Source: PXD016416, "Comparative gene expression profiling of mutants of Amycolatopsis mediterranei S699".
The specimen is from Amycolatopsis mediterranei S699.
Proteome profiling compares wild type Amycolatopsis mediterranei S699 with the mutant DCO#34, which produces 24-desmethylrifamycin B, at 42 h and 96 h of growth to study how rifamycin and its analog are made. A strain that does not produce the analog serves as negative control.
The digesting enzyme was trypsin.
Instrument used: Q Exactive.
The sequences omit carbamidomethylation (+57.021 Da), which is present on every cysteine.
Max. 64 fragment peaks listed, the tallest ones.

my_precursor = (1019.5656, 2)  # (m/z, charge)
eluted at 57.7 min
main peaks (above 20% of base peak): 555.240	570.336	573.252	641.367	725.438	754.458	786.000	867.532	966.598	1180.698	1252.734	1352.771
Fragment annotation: y6 570.336 | y7 641.367 | y8 754.458 | y9 867.532 | y10 966.598 | y12 1180.698 | y14 1352.771 | b6 573.252 | b6-H2O 555.240
Rank 1: LSGGEELTADVVLIAVGAAPR
P(correct): 90%
Elemental formula: C89H152N24O30
Theoretical neutral mass: 2037.1106 Da
Cleavages seen: 8 of 20
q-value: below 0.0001
Protein: Ferredoxin reductase (RAM_09290, A0A9R0U778)
Residues: 225-245
Neutral mass: 2037.117 Da
Order not fixed by the main ion series: L1-E6, T8-A9, D10-V11, V16-R21